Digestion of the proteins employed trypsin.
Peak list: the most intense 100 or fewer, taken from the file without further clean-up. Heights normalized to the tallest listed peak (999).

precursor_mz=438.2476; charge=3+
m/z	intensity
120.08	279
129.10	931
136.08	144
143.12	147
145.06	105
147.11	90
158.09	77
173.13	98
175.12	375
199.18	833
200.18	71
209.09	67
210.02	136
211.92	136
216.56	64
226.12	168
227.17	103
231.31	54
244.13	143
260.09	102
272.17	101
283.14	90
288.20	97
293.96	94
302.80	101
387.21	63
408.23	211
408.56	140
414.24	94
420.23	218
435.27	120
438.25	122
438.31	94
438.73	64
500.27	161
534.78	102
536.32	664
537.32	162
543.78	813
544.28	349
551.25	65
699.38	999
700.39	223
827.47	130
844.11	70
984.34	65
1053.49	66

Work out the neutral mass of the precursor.
It is 1311.721 Da, since (m/z − 1.00728) × 3 gives that value.

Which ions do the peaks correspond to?
y1+ +R: 175.12
y2+ +I: 288.20
y3+ +F: 435.27
y4+ +T: 536.32
y5+ +Y: 699.38
y6+ +K: 827.47
y6++: 414.24
y8++ +GD: 500.27
y9++ +S: 543.78
b2+ +LI: 227.17
y1-NH3+: 158.09
y9-H2O++: 534.78
a2+: 199.18
SG internal: 145.06
DK internal: 244.13
SGD internal: 260.09
Imm-F: 120.08
Imm-Y: 136.08
a2+ 13C: 200.18
y4+ 13C: 537.32
y9++ 13C: 544.28
y5+ 13C: 700.39

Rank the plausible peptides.
LISGDKYTFIR (prob. 0.99)

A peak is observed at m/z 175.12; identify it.
m/z: 175.12 | Ion: y1+ | Description: the last residue (R), charge 1+

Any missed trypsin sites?
Cleavage did not occur after K6; the total is 1.